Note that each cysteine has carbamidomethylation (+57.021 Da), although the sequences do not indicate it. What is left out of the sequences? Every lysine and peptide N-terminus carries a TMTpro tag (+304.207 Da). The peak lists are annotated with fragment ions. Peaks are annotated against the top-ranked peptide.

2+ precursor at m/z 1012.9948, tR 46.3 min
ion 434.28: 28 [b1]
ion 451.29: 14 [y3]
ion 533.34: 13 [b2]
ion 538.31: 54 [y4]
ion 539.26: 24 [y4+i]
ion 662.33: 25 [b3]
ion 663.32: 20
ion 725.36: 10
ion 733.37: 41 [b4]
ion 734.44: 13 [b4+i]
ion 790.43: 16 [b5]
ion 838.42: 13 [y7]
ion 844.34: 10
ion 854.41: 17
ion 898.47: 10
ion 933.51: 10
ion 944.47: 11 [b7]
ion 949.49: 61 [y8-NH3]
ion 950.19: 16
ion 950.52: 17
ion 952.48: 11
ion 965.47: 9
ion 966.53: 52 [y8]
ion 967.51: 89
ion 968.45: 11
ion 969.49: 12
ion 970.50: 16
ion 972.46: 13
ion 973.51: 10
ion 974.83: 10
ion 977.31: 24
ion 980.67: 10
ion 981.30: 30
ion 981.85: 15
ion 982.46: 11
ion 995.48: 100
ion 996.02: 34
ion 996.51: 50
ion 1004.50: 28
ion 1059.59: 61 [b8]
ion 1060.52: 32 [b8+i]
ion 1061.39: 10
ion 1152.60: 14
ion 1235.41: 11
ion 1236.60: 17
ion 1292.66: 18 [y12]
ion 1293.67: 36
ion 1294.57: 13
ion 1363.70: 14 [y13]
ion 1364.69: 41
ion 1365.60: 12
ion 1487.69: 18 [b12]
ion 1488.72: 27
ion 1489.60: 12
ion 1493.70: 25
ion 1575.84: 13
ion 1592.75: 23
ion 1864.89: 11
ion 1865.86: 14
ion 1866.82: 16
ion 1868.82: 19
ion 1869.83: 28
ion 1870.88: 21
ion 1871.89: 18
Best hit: EVEAGPGDQQGDSYLR
Assignment confidence: 0.99
Other candidates: -
Error: -1.0 ppm
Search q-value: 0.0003
Protein: WD repeat-containing protein 62 (WDR62, O43379)
Residues: 962-977
Measured neutral mass: 2023.975 Da

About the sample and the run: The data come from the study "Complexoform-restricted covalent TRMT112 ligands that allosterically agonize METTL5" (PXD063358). Species sampled: Homo sapiens. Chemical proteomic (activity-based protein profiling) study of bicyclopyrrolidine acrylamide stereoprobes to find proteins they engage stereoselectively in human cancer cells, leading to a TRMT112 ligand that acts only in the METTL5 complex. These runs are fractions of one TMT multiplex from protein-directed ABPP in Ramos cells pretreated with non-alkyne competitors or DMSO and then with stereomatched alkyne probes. Ramos cells treated with competitors (50 µM, 3 h) then alkyne probes (10 µM, 1 h); lysate click-conjugated to biotin-azide, streptavidin-enriched, on-bead trypsin digest, TMT labelled, fractionated; C18 nanoLC, Orbitrap MS3-based TMT quantification. Sample conditions: strain: Ramos; material: cells; extract: streptavidin enrichment of probe-labelled proteins (protein-directed ABPP); method: TMT multiplex, MS3, Orbitrap; multiplexed conditions: DMSO or competitors FWG-1A, FWG-1B, FWG-2A, FWG-2B (50 µM, 3 h) followed by alkyne probes FWG-3A, FWG-3B, FWG-4A, FWG-4B (10 µM, 1 h); fraction: 03. The enzyme used for digestion was trypsin. Fragmentation: CID. The fragment scans are low resolution (about ±0.5 m/z).